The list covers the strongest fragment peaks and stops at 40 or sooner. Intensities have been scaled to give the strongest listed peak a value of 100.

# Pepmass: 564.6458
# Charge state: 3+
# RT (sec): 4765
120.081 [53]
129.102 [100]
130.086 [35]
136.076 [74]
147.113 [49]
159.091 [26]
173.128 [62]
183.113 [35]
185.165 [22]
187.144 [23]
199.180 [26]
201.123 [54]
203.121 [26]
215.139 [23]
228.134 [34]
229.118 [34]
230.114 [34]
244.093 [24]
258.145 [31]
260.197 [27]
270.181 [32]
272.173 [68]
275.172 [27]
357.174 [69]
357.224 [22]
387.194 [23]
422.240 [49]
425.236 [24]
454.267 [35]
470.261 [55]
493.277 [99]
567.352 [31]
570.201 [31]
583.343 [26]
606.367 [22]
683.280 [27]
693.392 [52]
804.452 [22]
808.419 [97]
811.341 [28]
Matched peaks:
mz,ion
129.10,y1-H2O+
493.28,y4+
808.42,y7+
357.17,b3+
173.13,internal-LS-CO
470.26,b4+
201.12,internal-LS
120.08,Imm-F
693.39,y6+
147.11,y1+
422.24,y3+
183.11,internal-LS-H2O
130.09,y1-NH3+
228.13,b2+
229.12,internal-LD
258.15,y2-NH3+
275.17,y2+
583.34,b5+
244.09,internal-NE
215.14,internal-TL
187.14,internal-TL-CO
606.37,y5+
Rank 1: LNELLSTLDSIAFQK (near certain, 99%)
Chemical formula: C76H126N18O25
Mass error: +0.8 ppm
Matched intensity: 65%
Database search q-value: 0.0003
Measured neutral mass: 1690.916 Da
Stretches of unproven order: L1-N2, S6-L8

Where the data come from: The biological source of the sample is Maribacter sp. MAR_2009_72. Enzyme used for proteolysis: trypsin. The measurements used Q Exactive HF as the mass spectrometer and HCD for fragmentation.